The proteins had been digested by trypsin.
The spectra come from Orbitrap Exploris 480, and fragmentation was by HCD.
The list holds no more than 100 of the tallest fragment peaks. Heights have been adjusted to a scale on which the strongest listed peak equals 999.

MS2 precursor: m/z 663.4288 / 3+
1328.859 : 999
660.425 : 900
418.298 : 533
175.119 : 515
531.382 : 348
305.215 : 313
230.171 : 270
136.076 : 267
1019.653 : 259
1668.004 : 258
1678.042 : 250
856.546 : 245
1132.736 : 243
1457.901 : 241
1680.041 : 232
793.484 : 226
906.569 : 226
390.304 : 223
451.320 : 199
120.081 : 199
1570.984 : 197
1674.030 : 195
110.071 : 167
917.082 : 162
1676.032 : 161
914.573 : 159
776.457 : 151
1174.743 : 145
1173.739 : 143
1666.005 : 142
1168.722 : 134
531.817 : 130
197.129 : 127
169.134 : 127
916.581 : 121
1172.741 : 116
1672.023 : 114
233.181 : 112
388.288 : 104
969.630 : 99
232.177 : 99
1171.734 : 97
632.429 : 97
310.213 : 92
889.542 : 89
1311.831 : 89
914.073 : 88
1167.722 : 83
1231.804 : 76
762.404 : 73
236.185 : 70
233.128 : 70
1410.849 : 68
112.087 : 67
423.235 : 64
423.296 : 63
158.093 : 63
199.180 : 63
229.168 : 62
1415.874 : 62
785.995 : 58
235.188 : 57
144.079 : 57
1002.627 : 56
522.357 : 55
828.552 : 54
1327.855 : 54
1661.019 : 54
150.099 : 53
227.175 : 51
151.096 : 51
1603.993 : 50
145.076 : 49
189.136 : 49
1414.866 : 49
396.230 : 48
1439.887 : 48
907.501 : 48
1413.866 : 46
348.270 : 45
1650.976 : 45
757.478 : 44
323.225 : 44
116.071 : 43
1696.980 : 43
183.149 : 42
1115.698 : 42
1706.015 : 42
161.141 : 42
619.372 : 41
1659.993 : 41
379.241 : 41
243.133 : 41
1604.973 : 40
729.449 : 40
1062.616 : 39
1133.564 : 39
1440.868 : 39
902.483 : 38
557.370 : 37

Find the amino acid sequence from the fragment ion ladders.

The precursor, m/z 663.4288 with charge state 3+, has neutral mass 1987.265 Da.

The y-ion series, read from the C-terminus, with a start of 19.018 (water plus a proton):
y1 175.119: +156.101 = R
y? 793.484: +618.365 = tentatively K(+304.21) + W, order unknown
y? 906.569: +113.085 = L/I
y? 1019.653: +113.084 = L/I
y? 1132.736: +113.083 = L/I
y? 1231.804: +99.068 = V
y? 1328.859: +97.055 = P
y? 1457.901: +129.042 = E
y? 1570.984: +113.083 = L/I
Delta mass, final y ion to intact peptide (MH+): 417.29 = L/I with the terminal +304.21

Beginning at a proton (1.007), read the b ions from the N-terminus:
b1 418.298: +417.291 = L/I with the terminal +304.21
b2 531.382: +113.084 = L/I
b3 660.425: +129.043 = E
b4 757.478: +97.053 = P
b5 856.546: +99.068 = V
b6 969.630: +113.084 = L/I

So far the sequence reads [TMTpro]-LLEPVLLL<gap 618.365>R, with masses in place of the unread parts. Read L as L or I.

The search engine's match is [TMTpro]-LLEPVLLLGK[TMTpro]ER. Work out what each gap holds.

GK[TMTpro]E weighs 618.366, for the gap of 618.365.
The whole peptide comes to 1987.269 Da, against 1987.265 measured.

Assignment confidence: very high
Fragment ions: imm. R-NH3 (112.087); y1-NH3 (158.093); int(PV-CO) (169.134); y1 (175.119); int(PV) (197.129); int(LL-CO) (199.180); int(LL) (227.175); int(LE) (243.133); cleaved tag (305.215); int(PVL) (310.213); a1 (390.304); b1 (418.298); int(PVLL) (423.296); b2 (531.382); int(GK[TMTpro]E) (619.372); a3 (632.429); b3 (660.425); y10^2 (729.449); b4 (757.478); y4-NH3 (776.457); y11^2 (785.995); y4 (793.484); a5 (828.552); b5 (856.546); y5-NH3 (889.542); y5 (906.569); b6 (969.630); y6-NH3 (1002.627); y6 (1019.653); y7 (1132.736); y8 (1231.804); y9-NH3 (1311.831); y9 (1328.859); y10-H2O (1439.887); y10-NH3 (1440.868); y10 (1457.901); y11 (1570.984)